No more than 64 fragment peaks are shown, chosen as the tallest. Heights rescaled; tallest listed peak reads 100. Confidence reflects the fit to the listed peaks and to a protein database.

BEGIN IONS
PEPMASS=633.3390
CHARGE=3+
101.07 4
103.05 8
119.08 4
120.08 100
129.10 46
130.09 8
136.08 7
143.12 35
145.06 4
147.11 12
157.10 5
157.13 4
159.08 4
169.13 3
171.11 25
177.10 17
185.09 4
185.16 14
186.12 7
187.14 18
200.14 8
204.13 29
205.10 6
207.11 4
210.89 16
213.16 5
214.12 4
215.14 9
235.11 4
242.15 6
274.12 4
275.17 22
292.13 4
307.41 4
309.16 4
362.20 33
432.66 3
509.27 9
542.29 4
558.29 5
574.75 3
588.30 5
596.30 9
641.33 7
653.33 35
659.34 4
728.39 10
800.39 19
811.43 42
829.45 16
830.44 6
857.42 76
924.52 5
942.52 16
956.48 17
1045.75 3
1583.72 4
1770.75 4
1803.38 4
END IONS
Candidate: AVAKGDSVTLVGFGSFSAGK
Reliability: very high
Next best: nothing close
PTMs: none
Formula: C85H136N22O27
Theoretical neutral mass: 1896.9945 Da
Backbone bonds with an ion: 15 of 19
From protein: DNA-binding protein HU family (hupB3, Q0K1U9)
Position in protein: 35-54
Observed mass: 1896.995 Da
Residues the ladder does not order: A1-V2, K4-D6, S7-V8
Annotation:
y1	147.11
y2	204.13
y3	275.17
y4	362.20
y5	509.27
y6	596.30
y7	653.33
y8	800.39
y9	857.42
y10	956.48
b2	171.11
b3	242.15
b6	542.29
b8	728.39
b9	829.45
b10	942.52
y1-H2O	129.10
y1-NH3	130.09
y2-H2O	186.12
b9-H2O	811.43
b10-H2O	924.52
a2	143.12
int GS	145.06
int VG	157.10
int SA	159.08
int GF-CO	177.10
int LV-CO	185.16
int TL-CO	187.14
int AK	200.14
int GF	205.10
int SF-CO	207.11
int LV	213.16
int TL	215.14
int SF	235.11
int FGS-H2O	274.12
int FGS	292.13
Imm-F	120.08

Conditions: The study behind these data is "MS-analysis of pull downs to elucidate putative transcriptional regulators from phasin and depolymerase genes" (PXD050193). The biological material was derived from Cupriavidus necator H16. enzyme=trypsin. Analysis was carried out on Q Exactive HF. Peaks come from MaxQuant's processed lists, in which most multiply charged fragments are given as 1+.